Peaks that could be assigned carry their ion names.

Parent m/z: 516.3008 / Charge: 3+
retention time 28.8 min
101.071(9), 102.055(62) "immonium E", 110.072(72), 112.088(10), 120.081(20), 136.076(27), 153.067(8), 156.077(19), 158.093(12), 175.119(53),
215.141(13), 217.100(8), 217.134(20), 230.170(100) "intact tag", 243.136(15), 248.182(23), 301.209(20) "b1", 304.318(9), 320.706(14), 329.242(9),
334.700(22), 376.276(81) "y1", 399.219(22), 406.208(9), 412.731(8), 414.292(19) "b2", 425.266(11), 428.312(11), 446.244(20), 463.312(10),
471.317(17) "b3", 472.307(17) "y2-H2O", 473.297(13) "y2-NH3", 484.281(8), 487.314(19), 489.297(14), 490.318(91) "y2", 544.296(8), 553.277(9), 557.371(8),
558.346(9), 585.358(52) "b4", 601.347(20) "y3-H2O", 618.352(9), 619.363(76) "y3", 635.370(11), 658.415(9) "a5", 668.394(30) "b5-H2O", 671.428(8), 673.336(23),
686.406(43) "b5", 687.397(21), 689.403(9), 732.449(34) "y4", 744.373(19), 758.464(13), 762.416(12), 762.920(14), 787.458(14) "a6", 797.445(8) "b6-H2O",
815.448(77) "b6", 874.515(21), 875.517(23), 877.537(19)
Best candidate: [+229.1629]-AIGNTELENK[+229.1629] (confidence 0.99)
Modified residues: a TMT 6/10/11-plex tag on the N-terminus and a TMT 6/10/11-plex tag on K10
Formula: C61[13C]8H117N15[15N]2O22
Precursor mass error: +2.4 ppm
Backbone bonds with an ion: 9 of 9
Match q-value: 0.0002
Neutral mass: 1545.881 Da

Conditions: This sample is of Rattus norvegicus origin. Sample conditions: material: adenohypophysis; multiplexed conditions: negative control and GnRH (gonadorelin) treated. Proteolysis: trypsin. Mass spectrometer Q Exactive HF, fragmentation HCD.